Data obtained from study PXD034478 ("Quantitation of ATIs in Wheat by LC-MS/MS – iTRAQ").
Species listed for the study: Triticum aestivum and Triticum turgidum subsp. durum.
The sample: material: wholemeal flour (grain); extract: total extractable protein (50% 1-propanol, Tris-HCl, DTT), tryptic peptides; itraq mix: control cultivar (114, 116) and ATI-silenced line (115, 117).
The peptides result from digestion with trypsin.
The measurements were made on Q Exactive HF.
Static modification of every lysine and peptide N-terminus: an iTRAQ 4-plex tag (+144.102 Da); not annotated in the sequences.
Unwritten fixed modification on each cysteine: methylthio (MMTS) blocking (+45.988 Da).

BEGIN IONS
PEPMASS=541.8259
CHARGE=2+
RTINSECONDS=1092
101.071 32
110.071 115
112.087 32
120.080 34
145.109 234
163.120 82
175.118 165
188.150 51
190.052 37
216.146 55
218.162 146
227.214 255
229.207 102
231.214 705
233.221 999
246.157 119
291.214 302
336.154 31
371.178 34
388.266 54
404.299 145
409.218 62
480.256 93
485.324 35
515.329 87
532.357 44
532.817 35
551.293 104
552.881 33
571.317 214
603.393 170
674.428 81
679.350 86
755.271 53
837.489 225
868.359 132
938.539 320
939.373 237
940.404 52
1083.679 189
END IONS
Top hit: TYAAQIK (0.99)
Modified residues: only the fixed ones
Error: -0.3 ppm
Share of listed intensity explained: 33%
Backbone bonds with an ion: 6 of 6
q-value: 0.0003
Precursor neutral mass: 1081.637 Da
Annotation: 101.071 is imm Q, 145.109 is cleaved tag, 218.162 is a1, 246.157 is b1, 291.214 is y1, 404.299 is y2, 409.218 is b2, 480.256 is b3, 515.329 is y3-NH3, 532.357 is y3, 532.817 is precursor-H2O++, 551.293 is b4, 603.393 is y4, 674.428 is y5, 679.350 is b5, 837.489 is y6